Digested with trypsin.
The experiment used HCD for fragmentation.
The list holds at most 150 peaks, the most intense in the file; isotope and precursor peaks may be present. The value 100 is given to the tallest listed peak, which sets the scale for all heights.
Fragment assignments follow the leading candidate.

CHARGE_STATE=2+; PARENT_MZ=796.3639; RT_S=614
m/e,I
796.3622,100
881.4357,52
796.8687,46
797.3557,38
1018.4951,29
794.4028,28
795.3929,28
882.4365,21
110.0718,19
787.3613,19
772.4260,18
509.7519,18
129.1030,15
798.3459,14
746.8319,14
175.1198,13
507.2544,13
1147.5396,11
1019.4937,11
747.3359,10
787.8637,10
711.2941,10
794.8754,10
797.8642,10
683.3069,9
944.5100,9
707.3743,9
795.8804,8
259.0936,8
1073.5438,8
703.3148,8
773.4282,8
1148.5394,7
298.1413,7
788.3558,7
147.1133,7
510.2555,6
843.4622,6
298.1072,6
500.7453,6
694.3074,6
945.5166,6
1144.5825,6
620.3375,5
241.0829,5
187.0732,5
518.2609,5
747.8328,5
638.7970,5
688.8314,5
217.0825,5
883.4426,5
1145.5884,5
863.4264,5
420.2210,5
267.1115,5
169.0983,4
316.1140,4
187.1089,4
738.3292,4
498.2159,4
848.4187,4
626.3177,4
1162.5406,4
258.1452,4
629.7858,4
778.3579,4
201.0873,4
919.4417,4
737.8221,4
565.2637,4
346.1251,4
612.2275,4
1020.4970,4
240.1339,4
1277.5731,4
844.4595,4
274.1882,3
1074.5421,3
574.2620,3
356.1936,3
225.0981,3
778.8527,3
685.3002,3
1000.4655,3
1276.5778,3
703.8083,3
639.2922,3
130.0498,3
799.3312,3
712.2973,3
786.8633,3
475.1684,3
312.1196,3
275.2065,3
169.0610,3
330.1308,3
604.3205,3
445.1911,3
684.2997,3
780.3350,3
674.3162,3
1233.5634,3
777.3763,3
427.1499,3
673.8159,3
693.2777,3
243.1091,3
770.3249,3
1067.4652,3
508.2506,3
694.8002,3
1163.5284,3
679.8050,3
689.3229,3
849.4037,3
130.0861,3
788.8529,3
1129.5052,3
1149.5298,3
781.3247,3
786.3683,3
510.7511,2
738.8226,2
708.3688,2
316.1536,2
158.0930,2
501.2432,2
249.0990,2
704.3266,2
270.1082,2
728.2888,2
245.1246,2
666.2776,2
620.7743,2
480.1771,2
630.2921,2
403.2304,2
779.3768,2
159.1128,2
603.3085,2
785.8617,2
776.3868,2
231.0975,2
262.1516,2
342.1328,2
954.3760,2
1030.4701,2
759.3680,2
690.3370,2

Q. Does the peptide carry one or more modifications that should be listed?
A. No.

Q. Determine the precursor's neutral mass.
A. Taking the proton mass 1.00728 off the m/z and then multiplying by 2 gives 1590.713 Da.

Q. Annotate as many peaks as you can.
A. [(110.0718, "immonium H"), (158.0930, "y1-NH3"), (159.1128, "a2"), (169.0983, "b2-H2O"), (175.1198, "y1"), (187.1089, "b2"), (217.0825, "int SE"), (225.0981, "int HS"), (231.0975, "int EE-CO"), (241.0829, "int EE-H2O"), (245.1246, "y2-NH3"), (249.0990, "int EH-H2O"), (259.0936, "int EE"), (262.1516, "y2"), (267.1115, "int EH"), (298.1413, "b3-H2O"), (316.1536, "b3"), (346.1251, "int SEE"), (420.2210, "y4"), (445.1911, "b4"), (475.1684, "int SEEE"), (500.7453, "y10-H2O++"), (501.2432, "y10-H2O++ isotope"), (507.2544, "y5"), (509.7519, "y10++"), (510.2555, "y10++ isotope"), (565.2637, "y11-H2O++"), (603.3085, "y6-NH3"), (620.3375, "y6"), (629.7858, "y12-H2O++"), (630.2921, "y12-H2O++ isotope"), (638.7970, "y12++"), (683.3069, "a6"), (690.3370, "y7-NH3"), (694.3074, "y13-H2O++"), (694.8002, "y13-NH3++"), (703.3148, "y13++"), (707.3743, "y7"), (711.2941, "b6"), (712.2973, "b6 isotope"), (737.8221, "y14-H2O++"), (738.3292, "y14-H2O++ isotope"), (746.8319, "y14++"), (747.3359, "y14++ isotope"), (747.8328, "y14++ 2nd isotope"), (776.3868, "y8-H2O"), (777.3763, "y8-NH3"), (787.3613, "precursor-H2O++"), (787.8637, "precursor-H2O++ isotope"), (794.4028, "y8"), (796.3622, "precursor++"), (796.8687, "precursor++ isotope"), (863.4264, "y9-H2O"), (881.4357, "y9"), (882.4365, "y9 isotope"), (883.4426, "y9 2nd isotope"), (954.3760, "b9-H2O"), (1018.4951, "y10"), (1019.4937, "y10 isotope"), (1020.4970, "y10 2nd isotope"), (1067.4652, "b10-H2O"), (1147.5396, "y11"), (1148.5394, "y11 isotope"), (1276.5778, "y12"), (1277.5731, "y12 isotope")]

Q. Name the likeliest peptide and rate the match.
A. VSEEEHSSSISSASR, 99%

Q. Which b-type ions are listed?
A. b2, b3, b4 and b6.

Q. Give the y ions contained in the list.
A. y1, y2, y4, y5, y6, y7, y8, y9, y10, y11, y12, y13 and y14.